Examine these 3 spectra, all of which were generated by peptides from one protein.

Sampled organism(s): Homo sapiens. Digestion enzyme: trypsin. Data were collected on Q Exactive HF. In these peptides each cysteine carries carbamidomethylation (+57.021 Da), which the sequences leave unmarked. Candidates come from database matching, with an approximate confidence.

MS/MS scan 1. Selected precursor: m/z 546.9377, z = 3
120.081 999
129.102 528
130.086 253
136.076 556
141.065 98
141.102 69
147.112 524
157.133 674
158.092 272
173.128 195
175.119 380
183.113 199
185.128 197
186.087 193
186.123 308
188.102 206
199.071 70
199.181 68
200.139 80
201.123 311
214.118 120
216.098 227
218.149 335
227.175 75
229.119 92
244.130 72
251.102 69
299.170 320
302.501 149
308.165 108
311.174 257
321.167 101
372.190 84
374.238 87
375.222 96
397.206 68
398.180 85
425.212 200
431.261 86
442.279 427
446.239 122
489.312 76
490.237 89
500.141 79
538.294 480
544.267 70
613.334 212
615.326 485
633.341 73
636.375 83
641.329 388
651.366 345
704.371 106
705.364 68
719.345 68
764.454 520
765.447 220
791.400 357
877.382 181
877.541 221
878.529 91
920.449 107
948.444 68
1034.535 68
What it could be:
* NALFCLESAW[+15.9949]NVAK [fairly high]
Assigned peaks: 147.112 = y1, 218.149 = y2, 431.261 = y4, 633.341 = y5, 704.371 = y6, 791.400 = y7, 920.449 = y8, 186.087 = b2, 299.170 = b3, 446.239 = b4, 719.345 = b6, 129.102 = y1-H2O, 130.086 = y1-NH3, 200.139 = y2-H2O, 201.123 = y2-NH3, 158.092 = a2, 120.081 = F immonium

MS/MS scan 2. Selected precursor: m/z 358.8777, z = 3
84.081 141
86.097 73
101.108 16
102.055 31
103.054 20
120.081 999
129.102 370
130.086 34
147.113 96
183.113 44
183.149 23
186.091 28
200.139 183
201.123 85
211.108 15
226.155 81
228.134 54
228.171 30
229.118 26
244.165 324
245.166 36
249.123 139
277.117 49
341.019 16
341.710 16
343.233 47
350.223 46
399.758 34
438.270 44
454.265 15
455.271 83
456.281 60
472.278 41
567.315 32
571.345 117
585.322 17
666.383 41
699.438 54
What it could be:
* FEVKVQ[+0.9840]VPK [high]
Assigned peaks: 147.113 = y1, 244.165 = y2, 343.233 = y3, 472.278 = y4, 571.345 = y5, 699.438 = y6, 350.223 = y6^2, 399.758 = y7^2, 277.117 = b2, 129.102 = y1-H2O, 130.086 = y1-NH3, 226.155 = y2-H2O, 454.265 = y4-H2O, 341.710 = y6-NH3^2, 455.271 = y8-H2O^2, 249.123 = a2, 201.123 = int. EV-CO, 211.108 = int. EV-H2O, 228.171 = int. VK, 229.118 = int. EV, 456.281 = int. EVKV, 84.081 = K-NH3 immonium, 101.108 = K immonium, 102.055 = E immonium, 120.081 = F immonium, 245.166 = y2 iso1

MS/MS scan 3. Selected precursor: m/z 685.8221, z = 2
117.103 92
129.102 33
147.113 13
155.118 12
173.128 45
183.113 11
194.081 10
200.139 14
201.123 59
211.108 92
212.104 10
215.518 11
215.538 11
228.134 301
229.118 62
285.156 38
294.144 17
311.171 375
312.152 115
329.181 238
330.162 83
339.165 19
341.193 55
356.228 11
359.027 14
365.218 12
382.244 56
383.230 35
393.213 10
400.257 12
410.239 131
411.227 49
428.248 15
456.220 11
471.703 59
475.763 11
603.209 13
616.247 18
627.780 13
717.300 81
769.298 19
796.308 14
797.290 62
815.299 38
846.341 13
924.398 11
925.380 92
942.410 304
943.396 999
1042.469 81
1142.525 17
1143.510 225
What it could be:
* VQTVPQ[+0.9840]TCDGHK [high]
Assigned peaks: 147.113 = y1, 341.193 = y3, 456.220 = y4, 616.247 = y5, 717.300 = y6, 846.341 = y7, 943.396 = y8, 1042.469 = y9, 1143.510 = y10, 228.134 = b2, 329.181 = b3, 428.248 = b4, 129.102 = y1-H2O, 925.380 = y8-H2O, 627.780 = y11-NH3^2, 211.108 = b2-NH3, 311.171 = b3-H2O, 312.152 = b3-NH3, 410.239 = b4-H2O, 411.227 = b4-NH3, 200.139 = a2, 400.257 = a4, 173.128 = int. TV-CO, 183.113 = int. TV-H2O, 201.123 = int. TV, 603.209 = int. PQ[+0.9840]TCD

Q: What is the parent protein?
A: Pregnancy zone protein (PZP, P20742).

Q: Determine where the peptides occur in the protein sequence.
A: FEVKVQVPK (228-236), NALFCLESAWNVAK (1129-1142), VQTVPQTCDGHK (1351-1362).

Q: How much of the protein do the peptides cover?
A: Coverage 2% (35/1482 residues).